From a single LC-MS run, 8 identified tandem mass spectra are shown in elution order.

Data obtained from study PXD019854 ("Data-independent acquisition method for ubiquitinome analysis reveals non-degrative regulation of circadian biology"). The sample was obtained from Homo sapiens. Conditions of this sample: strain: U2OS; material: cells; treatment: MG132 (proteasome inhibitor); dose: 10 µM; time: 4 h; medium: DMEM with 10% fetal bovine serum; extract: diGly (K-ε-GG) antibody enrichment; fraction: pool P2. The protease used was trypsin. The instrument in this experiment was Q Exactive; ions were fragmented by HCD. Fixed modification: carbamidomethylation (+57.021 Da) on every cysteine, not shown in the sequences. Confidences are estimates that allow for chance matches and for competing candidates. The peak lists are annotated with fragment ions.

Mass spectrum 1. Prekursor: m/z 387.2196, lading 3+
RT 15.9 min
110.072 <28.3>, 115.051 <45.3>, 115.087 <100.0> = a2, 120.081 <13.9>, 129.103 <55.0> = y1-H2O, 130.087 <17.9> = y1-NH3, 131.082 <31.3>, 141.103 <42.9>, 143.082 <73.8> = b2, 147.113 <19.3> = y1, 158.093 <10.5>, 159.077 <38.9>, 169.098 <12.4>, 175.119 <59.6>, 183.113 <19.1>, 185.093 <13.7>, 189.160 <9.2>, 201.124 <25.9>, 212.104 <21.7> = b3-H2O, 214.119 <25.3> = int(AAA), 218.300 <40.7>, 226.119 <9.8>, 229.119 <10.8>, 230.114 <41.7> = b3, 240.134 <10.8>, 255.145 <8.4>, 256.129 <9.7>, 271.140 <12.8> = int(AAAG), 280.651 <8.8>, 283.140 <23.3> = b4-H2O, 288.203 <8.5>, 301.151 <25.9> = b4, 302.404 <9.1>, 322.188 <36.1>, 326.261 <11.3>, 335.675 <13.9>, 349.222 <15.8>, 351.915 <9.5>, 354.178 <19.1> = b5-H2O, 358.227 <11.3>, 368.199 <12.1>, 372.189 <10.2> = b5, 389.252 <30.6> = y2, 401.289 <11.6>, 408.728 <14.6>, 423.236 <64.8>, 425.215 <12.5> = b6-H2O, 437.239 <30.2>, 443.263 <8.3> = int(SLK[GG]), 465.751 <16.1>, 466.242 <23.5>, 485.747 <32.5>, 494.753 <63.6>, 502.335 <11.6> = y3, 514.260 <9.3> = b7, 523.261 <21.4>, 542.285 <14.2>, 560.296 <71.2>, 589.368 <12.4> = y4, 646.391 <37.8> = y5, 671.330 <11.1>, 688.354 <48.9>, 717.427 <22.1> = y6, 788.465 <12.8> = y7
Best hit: AASAAAAGSLK[GG]K
Posterior probability: 99%
Modified residues: a diglycine remnant of ubiquitin on K11 | Chemical formula: C48H86N16O17 | Backbone bonds with an ion: 10 of 11

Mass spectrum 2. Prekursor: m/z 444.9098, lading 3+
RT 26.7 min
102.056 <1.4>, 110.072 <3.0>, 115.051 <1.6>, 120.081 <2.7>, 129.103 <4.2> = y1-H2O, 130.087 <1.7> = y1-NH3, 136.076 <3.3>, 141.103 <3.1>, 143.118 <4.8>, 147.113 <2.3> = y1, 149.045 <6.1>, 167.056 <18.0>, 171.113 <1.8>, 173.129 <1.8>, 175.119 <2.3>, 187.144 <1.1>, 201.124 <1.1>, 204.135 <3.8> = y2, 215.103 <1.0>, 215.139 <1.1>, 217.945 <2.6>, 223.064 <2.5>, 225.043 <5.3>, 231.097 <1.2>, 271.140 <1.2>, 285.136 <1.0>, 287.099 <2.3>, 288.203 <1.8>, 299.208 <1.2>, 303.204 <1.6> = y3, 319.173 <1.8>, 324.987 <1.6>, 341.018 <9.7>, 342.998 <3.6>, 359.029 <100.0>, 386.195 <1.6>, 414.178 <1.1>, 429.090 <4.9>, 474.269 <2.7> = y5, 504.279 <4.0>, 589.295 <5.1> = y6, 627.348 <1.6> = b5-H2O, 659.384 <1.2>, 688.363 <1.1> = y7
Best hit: TK[GG]SLTVDGNVGK
Posterior probability: 90%
Modified residues: a diglycine remnant of ubiquitin on K2 | Chemical formula: C55H97N17O21 | Backbone bonds with an ion: 6 of 11

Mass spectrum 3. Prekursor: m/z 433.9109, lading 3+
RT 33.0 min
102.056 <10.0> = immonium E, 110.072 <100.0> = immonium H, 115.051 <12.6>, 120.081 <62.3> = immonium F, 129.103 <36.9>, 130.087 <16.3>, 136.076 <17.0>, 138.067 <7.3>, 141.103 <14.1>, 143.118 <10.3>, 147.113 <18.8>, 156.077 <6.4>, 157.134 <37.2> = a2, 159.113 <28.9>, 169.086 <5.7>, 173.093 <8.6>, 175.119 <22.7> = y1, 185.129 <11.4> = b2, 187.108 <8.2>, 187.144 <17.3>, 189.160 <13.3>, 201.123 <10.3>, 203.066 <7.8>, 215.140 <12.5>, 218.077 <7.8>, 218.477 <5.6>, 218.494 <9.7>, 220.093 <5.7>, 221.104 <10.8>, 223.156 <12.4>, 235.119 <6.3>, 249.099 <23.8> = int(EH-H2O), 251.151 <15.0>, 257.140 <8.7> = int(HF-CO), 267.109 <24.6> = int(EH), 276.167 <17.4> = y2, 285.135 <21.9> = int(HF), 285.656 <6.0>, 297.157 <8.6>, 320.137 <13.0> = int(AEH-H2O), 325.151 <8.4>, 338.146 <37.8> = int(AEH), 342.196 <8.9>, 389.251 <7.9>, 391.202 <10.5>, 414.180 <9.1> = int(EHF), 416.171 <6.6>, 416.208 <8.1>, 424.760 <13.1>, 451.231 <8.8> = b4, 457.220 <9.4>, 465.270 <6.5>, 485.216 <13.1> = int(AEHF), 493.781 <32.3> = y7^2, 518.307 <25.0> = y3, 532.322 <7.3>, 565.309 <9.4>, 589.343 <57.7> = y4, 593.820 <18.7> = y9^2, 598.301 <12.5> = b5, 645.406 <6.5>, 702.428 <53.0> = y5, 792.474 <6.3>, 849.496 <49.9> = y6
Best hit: LAEHFLAK[GG]TR
Posterior probability: 99%
Modified residues: a diglycine remnant of ubiquitin on K8 | Chemical formula: C58H94N18O16 | Backbone bonds with an ion: 9 of 9

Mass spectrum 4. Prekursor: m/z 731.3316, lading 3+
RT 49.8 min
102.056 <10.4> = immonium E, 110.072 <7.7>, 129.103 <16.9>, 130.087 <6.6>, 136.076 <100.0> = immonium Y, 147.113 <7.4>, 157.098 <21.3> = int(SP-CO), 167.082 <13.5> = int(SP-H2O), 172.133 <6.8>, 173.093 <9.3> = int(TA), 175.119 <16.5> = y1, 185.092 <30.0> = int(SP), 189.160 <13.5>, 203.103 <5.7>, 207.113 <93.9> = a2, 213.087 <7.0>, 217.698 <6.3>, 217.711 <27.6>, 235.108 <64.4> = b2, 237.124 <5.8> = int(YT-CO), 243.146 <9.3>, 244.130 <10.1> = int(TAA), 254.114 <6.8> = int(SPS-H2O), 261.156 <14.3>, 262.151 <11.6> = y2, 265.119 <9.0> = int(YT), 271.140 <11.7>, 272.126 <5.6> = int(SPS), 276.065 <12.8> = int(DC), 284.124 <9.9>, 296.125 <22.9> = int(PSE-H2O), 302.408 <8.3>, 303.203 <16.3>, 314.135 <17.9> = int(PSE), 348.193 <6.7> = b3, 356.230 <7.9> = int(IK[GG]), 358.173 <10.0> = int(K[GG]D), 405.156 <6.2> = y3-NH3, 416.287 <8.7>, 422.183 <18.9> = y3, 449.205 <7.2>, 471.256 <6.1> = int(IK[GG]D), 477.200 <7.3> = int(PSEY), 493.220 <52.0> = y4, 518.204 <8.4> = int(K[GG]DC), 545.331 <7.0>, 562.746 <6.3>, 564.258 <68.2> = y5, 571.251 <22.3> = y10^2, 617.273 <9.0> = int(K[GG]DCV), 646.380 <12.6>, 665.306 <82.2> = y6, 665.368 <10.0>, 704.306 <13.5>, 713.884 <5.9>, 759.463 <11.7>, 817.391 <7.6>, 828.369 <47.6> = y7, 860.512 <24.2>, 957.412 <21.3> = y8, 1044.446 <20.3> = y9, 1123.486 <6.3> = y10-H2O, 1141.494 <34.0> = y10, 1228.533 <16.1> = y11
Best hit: AYIK[GG]DCVSPSEYTAACSR
Posterior probability: 99%
Modified residues: a diglycine remnant of ubiquitin on K4 | Chemical formula: C91H142N26O33S2 | Backbone bonds with an ion: 13 of 17

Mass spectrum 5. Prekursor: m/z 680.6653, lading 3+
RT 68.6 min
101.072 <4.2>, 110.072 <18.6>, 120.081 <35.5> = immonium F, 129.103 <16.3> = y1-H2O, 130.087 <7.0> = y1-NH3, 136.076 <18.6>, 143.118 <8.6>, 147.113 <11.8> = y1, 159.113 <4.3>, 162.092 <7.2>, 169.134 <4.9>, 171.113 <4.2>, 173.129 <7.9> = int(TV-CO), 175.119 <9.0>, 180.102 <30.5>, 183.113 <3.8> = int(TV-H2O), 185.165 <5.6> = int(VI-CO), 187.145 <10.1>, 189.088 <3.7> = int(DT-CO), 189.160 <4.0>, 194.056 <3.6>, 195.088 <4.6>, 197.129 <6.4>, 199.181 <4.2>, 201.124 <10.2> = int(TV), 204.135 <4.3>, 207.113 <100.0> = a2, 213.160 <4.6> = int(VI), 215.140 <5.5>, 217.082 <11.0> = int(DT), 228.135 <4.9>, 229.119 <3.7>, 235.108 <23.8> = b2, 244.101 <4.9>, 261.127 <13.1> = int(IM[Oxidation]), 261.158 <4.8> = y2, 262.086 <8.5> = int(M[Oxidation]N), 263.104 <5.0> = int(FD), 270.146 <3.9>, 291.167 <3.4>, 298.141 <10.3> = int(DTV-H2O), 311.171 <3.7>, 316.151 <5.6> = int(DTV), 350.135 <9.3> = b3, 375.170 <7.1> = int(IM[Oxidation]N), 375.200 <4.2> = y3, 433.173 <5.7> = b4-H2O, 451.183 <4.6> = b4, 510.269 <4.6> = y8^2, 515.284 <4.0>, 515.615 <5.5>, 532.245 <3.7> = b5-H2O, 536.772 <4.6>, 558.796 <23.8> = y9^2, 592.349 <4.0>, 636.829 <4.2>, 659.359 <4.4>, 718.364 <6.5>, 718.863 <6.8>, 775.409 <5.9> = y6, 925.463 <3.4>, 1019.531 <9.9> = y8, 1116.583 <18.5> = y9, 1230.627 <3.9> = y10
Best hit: SFDTVIM[Oxidation]NPPFGTK[GG]NNK
Posterior probability: 99%
Modified residues: oxidation on M7 and a diglycine remnant of ubiquitin on K14 | Chemical formula: C89H138N24O29S | Backbone bonds with an ion: 10 of 16

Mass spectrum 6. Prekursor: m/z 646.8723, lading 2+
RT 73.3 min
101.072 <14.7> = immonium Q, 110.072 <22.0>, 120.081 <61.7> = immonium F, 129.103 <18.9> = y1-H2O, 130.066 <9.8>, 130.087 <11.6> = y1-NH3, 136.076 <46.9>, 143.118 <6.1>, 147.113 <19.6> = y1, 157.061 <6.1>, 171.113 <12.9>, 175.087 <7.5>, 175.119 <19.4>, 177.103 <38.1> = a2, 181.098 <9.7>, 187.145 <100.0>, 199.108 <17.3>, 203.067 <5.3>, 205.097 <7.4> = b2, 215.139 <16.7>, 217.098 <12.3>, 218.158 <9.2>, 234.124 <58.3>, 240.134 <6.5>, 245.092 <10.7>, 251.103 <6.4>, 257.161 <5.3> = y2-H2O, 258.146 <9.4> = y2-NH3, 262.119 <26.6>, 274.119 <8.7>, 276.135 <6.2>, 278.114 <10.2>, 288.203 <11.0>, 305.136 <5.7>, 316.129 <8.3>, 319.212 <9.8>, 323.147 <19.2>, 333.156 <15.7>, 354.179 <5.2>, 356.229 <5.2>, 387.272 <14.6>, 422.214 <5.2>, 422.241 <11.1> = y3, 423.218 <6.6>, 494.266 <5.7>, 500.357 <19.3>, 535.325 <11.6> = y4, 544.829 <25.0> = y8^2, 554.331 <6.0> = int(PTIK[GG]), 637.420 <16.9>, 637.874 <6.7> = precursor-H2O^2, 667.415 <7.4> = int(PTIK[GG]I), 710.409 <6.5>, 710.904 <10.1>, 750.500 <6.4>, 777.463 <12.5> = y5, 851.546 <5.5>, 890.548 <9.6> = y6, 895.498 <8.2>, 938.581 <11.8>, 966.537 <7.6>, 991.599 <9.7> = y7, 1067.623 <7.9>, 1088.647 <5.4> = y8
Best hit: GFPTIK[GG]IFQK
Posterior probability: 99%
Modified residues: a diglycine remnant of ubiquitin on K6 | Chemical formula: C62H97N15O15 | Backbone bonds with an ion: 7 of 9

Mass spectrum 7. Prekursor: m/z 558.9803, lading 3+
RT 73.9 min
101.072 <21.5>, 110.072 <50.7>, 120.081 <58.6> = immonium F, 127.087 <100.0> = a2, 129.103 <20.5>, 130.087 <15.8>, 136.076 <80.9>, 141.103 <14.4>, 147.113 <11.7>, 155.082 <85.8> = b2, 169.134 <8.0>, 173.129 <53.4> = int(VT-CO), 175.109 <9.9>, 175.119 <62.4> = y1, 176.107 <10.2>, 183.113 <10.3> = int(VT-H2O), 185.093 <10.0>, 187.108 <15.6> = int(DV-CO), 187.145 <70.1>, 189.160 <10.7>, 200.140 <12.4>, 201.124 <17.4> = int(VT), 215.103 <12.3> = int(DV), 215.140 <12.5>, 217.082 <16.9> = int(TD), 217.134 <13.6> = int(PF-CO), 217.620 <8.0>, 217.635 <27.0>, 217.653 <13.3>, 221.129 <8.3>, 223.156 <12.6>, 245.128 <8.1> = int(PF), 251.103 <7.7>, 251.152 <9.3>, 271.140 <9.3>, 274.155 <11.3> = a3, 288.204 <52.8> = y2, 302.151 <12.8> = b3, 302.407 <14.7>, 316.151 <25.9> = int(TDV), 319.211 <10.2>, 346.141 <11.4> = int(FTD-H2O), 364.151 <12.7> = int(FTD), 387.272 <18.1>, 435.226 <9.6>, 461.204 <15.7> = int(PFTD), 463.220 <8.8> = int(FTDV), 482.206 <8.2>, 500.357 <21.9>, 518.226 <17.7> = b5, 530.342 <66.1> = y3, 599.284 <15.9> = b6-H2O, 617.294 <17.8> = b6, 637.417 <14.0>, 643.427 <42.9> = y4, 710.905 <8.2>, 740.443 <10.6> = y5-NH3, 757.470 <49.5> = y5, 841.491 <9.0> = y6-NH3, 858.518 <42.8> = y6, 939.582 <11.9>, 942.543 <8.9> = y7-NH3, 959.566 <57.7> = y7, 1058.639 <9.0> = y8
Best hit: GPFTDVVTTNLK[GG]LR
Posterior probability: 99%
Modified residues: a diglycine remnant of ubiquitin on K12 | Chemical formula: C74H123N21O23 | Backbone bonds with an ion: 11 of 13

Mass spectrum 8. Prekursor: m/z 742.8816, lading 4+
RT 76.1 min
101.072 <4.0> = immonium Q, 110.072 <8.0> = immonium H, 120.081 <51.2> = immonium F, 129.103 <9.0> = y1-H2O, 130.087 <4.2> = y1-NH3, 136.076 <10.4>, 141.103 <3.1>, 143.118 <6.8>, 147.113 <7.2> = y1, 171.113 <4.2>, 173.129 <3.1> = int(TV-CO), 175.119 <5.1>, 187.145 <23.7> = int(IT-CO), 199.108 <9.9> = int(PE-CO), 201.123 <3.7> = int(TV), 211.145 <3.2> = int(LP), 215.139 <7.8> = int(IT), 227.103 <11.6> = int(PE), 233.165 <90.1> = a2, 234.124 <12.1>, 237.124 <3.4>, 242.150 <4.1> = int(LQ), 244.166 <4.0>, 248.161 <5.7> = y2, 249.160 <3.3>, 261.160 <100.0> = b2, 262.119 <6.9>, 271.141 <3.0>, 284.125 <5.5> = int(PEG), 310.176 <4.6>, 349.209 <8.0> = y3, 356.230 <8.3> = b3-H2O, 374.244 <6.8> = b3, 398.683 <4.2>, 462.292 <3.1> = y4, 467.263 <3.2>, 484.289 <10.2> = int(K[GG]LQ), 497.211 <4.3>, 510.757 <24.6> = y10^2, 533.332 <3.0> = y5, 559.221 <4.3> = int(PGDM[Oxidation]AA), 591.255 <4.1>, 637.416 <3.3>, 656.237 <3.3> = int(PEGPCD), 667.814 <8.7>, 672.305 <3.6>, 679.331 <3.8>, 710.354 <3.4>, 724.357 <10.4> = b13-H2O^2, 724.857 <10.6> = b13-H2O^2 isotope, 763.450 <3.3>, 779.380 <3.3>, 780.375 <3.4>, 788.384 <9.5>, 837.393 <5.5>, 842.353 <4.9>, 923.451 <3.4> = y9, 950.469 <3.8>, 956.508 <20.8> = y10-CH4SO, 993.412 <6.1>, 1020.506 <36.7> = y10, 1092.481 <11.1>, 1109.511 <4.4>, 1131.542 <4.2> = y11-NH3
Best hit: LFLPEGPCDHTVVK[GG]LQPGDM[Oxidation]AAITTK
Posterior probability: 90%
Modified residues: a diglycine remnant of ubiquitin on K14 and oxidation on M20 | Chemical formula: C130H210N34O41S2 | Backbone bonds with an ion: 9 of 25